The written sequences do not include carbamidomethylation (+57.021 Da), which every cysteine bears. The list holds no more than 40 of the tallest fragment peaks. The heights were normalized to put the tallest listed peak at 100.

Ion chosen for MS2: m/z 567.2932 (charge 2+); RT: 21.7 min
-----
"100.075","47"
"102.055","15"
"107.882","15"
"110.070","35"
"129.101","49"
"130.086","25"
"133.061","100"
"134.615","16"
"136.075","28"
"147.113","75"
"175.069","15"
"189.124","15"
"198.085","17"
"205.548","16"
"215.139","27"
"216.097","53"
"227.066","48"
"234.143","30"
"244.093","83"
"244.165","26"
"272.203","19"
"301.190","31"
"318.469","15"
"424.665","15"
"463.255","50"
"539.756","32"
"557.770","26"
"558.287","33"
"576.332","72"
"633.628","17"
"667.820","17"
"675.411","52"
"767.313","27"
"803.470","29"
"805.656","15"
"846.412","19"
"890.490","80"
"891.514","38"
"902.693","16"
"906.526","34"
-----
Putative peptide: DQSQVLTQSK
How sure: 0.99
Lower-ranked matches: none in contention
Molecular formula: C46H80N14O19; Precursor error: -0.5 ppm; Explained intensity: 52%; Bonds covered: 7 of 9; Protein: AP-4 complex subunit epsilon-1 (AP4E1, Q9UPM8); Residues: 749-758; Taxon: Homo sapiens; Residues the ladder does not order: D1-Q2, T7-Q8
Assignments: 147.113 [y1], 234.143 [y2], 463.255 [y4], 576.332 [y5], 675.411 [y6], 803.470 [y7], 890.490 [y8], 244.093 [b2], 129.101 [y1-H2O], 130.086 [y1-NH3], 227.066 [b2-NH3], 216.097 [a2], 558.287 [precursor-H2O^2], 215.139 [internal LT]

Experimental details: The specimen is from Homo sapiens. Proteins were cut into peptides with trypsin. Spectra were acquired by HCD fragmentation.